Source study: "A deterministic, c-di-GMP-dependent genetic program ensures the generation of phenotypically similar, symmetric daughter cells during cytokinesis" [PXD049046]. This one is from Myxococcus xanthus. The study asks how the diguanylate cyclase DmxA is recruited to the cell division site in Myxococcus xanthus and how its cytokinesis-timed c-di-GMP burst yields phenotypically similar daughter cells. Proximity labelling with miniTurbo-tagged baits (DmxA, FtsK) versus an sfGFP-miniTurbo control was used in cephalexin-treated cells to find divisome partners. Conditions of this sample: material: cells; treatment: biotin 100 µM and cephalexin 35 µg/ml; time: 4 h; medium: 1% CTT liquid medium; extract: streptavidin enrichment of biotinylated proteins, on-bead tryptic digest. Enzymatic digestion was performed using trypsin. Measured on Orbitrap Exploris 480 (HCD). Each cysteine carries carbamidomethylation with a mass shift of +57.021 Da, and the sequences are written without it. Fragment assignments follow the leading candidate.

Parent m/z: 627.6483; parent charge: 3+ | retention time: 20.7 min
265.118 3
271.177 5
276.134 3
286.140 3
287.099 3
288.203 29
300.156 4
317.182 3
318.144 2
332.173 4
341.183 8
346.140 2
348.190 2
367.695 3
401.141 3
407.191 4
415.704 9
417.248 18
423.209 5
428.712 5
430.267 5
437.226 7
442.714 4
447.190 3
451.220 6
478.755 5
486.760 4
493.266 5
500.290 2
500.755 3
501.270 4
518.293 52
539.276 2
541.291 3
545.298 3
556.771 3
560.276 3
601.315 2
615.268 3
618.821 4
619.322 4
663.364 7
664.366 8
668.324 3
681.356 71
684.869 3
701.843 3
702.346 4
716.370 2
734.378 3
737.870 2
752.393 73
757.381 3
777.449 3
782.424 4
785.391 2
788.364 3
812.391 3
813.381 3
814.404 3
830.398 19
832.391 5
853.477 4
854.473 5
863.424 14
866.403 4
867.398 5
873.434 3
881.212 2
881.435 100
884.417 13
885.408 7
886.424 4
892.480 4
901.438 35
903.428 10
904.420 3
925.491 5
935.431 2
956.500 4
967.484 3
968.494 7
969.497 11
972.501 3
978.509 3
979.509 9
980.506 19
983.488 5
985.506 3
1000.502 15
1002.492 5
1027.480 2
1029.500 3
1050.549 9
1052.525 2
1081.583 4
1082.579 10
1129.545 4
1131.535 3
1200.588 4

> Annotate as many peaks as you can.
288.203: y(2)+ +LR, 417.248: y(3)+ +E, 518.293: y(4)+ +T, 681.356: y(5)+ +Y, 341.183: y(5)++, 752.393: y(6)+ +A, 881.435: y(7)+ +E, 980.506: y(8)+ +V, 317.182: b(3)+ +SKT, 430.267: b(4)+ +I, 830.398: b(8)+, 415.704: b(8)++, 901.438: b(9)+ +A, 451.220: b(9)++, 1000.502: b(10)+ +V, 500.755: b(10)++, 1129.545: b(11)+ +E, 1200.588: b(12)+ +A, 271.177: y(2)-NH3+, 501.270: y(4)-NH3+, 332.173: y(5)-H2O++, 734.378: y(6)-H2O+, 367.695: y(6)-H2O++, 863.424: y(7)-H2O+, 300.156: b(3)-NH3+, 812.391: b(8)-H2O+, 813.381: b(8)-NH3+, 407.191: b(8)-NH3++, 884.417: b(9)-NH3+, 442.714: b(9)-NH3++, 983.488: b(10)-NH3+, 556.771: b(11)-NH3++, 788.364: b(15)-H2O++, 265.118: int YT, 286.140: int DAV, 287.099: int GND, 401.141: int NGND

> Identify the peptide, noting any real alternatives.
SKTINGNDAVEAYTELR
Assignment confidence: 0.99

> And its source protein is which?
2-oxoisovalerate dehydrogenase subunit alpha (HNV28_01175, A0A7Y4IDC2), residues 223 to 239 (not unique: other genes encoding it, 2).

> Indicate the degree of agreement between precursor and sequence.
Taking 627.6498 as the calculated m/z, the error equals -2.4 ppm.